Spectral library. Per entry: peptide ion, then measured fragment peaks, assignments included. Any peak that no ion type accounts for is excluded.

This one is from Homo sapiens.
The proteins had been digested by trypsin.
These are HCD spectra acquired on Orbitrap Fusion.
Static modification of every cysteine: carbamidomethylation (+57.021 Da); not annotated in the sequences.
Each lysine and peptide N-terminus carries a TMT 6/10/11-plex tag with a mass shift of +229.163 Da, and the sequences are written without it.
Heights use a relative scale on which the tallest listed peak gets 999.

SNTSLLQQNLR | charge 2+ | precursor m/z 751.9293
101.071 109 imm Q
158.092 89 y1-NH3
175.119 563 y1
230.170 999 tag ion
257.125 65 internal QQ
271.176 87 y2-NH3
288.203 69 y2
289.207 91 a1
317.202 229 b1
385.220 92 y3-NH3
431.245 174 b2
504.299 90 a3
530.305 67 y4
532.294 112 b3
619.326 293 b4
658.364 137 y5
704.410 115 a5
732.409 537 b5
742.922 340 p-H2O^2+
743.421 530 p-NH3^2+
771.446 186 y6
845.495 461 b6
884.531 92 y7
971.564 209 y8
973.556 363 b7
1072.612 193 y9
1101.609 112 b8
1186.656 237 y10
1215.658 151 b9
Estimated confidence: 0.99

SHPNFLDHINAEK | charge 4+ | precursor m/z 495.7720
102.055 188 imm E
110.071 662 imm H
212.103 111 internal PN
230.170 424 tag ion
317.202 203 b1
333.182 153 b4^2+
376.276 999 y1
406.716 161 b5^2+
426.266 251 a2
436.251 85 b2-H2O
454.261 758 b2
468.911 78 b10^3+
487.308 169 y2-H2O
505.318 632 y2
520.772 548 b7^2+
576.356 438 y3
587.281 107 internal PNFLD
589.302 192 b8^2+
673.371 106 y4-NH3
690.399 743 y4
715.385 93 y10^2+
724.341 98 internal PNFLDH
803.483 117 y5
1040.538 298 b7
Estimated confidence: 0.99

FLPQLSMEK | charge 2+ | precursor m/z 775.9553
226.118 52 internal PQ
230.170 385 tag ion
339.202 31 internal LPQ
349.243 126 a1
376.276 200 y1
377.238 525 b1
462.328 144 a2
490.323 585 b2
505.318 100 y2
531.297 35 y7^2+
587.375 17 b3
587.839 22 y8^2+
636.358 86 y3
715.435 97 b4
723.392 222 y4
766.947 53 p-H2O^2+
767.439 102 p-NH3^2+
800.523 24 a5
828.520 74 b5
836.475 135 y5
915.552 45 b6
947.514 24 y6-NH3
964.533 59 y6
1043.576 34 y7-H2O
1046.591 27 b7
1061.587 999 y7
1174.671 178 y8
Estimated confidence: 0.99

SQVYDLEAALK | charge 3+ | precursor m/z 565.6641
102.055 84 imm E
115.086 18 internal AA-CO
136.076 180 imm Y
143.081 14 internal AA
201.123 42 internal DL-CO
215.139 16 internal LE-CO
229.118 30 internal DL
230.170 101 tag ion
243.134 58 internal LE
245.183 14 y2^2+
279.097 124 internal YD
317.202 14 b1
358.161 34 internal DLE
376.276 521 y1
392.182 16 internal YDL
445.261 122 b2
486.289 26 y7-NH3^2+
489.360 488 y2
516.334 41 a3
544.330 346 b3
560.397 337 y3
631.434 293 y4
707.394 124 b4
742.471 27 y5-H2O
760.477 100 y5
822.420 999 b5
873.560 13 y6
907.512 15 a6
935.505 247 b6
988.590 14 y7
1036.553 15 a7
1064.547 112 b7
1135.582 34 b8
1206.616 26 b9
Estimated confidence: 0.99

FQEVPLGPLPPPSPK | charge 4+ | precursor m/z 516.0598
102.055 44 imm E
120.081 54 imm F
155.082 56 internal GP
183.149 142 internal PL-CO
185.092 22 internal PS
195.113 42 internal PP
211.144 65 internal PL
230.170 71 tag ion
237.168 136 y2^2+
268.165 164 internal PLG
282.145 32 internal PPS
329.210 34 y4^2+
365.218 54 internal PLGP
368.731 37 y5-H2O^2+
376.276 188 y1
377.238 98 b1
377.737 227 y5^2+
379.197 49 internal PPPS
417.258 147 y6-H2O^2+
426.263 318 y6^2+
473.329 502 y2
478.303 302 internal PLGPL
505.297 225 b2
542.351 56 y3-H2O
560.361 122 y3
575.356 87 internal PLGPLP
606.346 146 a3
634.340 999 b3
639.403 65 y4-H2O
657.414 374 y4
664.912 59 y11^2+
705.415 79 a4
715.400 19 b4-H2O
733.409 582 b4
736.462 27 y5-H2O
754.467 251 y5
833.511 45 y6-H2O
851.520 230 y6
943.545 42 b6
1000.568 141 b7
Estimated confidence: 0.99

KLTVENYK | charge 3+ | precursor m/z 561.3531
136.076 355 imm Y
230.170 999 tag ion
376.276 611 y1
401.284 491 b3^2+
450.818 316 b4^2+
515.339 422 b5^2+
539.341 250 y2
555.348 287 p-H2O^3+
555.680 635 p-NH3^3+
572.360 312 b6^2+
782.426 561 y4
881.496 300 y5
982.538 197 y6
1095.625 149 y7
Estimated confidence: 0.99